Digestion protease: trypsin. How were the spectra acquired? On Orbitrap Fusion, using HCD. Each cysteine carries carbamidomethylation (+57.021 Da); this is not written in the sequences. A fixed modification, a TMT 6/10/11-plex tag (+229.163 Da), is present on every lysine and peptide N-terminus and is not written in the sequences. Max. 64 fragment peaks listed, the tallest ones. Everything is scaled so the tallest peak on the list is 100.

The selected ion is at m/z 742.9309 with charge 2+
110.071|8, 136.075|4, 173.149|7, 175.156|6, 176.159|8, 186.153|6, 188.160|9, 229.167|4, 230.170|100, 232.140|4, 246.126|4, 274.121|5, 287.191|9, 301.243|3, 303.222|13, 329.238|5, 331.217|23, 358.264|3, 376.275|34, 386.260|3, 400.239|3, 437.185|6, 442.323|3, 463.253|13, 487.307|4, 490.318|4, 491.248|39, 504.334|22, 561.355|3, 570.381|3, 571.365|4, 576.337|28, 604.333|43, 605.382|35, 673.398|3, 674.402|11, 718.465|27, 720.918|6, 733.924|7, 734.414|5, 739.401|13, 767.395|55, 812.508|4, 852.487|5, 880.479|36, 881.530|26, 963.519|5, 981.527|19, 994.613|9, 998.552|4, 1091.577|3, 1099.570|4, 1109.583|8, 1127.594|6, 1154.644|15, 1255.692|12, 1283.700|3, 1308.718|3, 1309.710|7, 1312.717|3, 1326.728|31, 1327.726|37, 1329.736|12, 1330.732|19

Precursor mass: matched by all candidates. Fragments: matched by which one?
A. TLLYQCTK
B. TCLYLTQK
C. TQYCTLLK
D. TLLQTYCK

B - TCLYLTQK.

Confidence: 99%
Explained peaks:
y1	376.28
y2	504.33
y3	605.38
y4	718.47
y5	881.53
y6	994.61
y7	1154.64
b1	331.22
b2	491.25
b3	604.33
b4	767.40
b5	880.48
b6	981.53
b7	1109.58
y1-18	358.26
y2-17	487.31
b6-18	963.52
b7-18	1091.58
a1	303.22
a2	463.25
a3	576.34
a4	739.40
a5	852.49
precursor-18^2	733.92
precursor-17^2	734.41
int CL-28	246.13
int CL	274.12
int CLY	437.19
Y immonium	136.08
intact tag	230.17